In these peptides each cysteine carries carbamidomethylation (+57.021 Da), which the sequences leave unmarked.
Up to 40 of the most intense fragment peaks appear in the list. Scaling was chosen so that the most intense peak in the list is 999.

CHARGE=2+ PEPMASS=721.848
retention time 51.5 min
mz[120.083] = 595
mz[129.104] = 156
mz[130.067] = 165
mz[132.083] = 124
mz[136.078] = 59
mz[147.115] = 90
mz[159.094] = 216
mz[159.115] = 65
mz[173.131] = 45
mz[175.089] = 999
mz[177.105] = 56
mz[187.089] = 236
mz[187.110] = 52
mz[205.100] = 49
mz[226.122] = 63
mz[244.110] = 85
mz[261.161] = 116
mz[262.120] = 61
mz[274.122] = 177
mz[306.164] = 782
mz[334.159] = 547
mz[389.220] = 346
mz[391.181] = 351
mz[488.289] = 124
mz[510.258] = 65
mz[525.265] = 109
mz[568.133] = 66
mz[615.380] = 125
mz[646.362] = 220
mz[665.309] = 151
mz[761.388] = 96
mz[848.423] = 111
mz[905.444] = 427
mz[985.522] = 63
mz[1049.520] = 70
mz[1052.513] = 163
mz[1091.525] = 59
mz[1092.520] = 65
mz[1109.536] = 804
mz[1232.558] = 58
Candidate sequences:
1) FWGFGSDGTVGANK (0.99)
Modified residues: none; Chemical formula: C66H91N17O20; Theoretical neutral mass: 1441.6626 Da; Matched intensity: 67%; Backbone bonds with an ion: 10 of 13
Peak labels: 120.083 is imm. F; 129.104 is y1-H2O; 147.115 is y1; 159.094 is imm. W; 177.105 is internal GF-CO; 205.100 is internal GF; 244.110 is internal WG; 261.161 is y2; 262.120 is internal GFG; 306.164 is a2; 334.159 is b2; 389.220 is y4; 391.181 is b3; 488.289 is y5; 646.362 is y7; 761.388 is y8; 848.423 is y9; 905.444 is y10; 1052.513 is y11; 1091.525 is y12-H2O; 1092.520 is y12-H2O isotope; 1109.536 is y12

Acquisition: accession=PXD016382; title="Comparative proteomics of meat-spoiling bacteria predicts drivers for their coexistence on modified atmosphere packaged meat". Peptides were produced with trypsin as the protease. MS/MS on Q Exactive HF-X, fragmentation by HCD.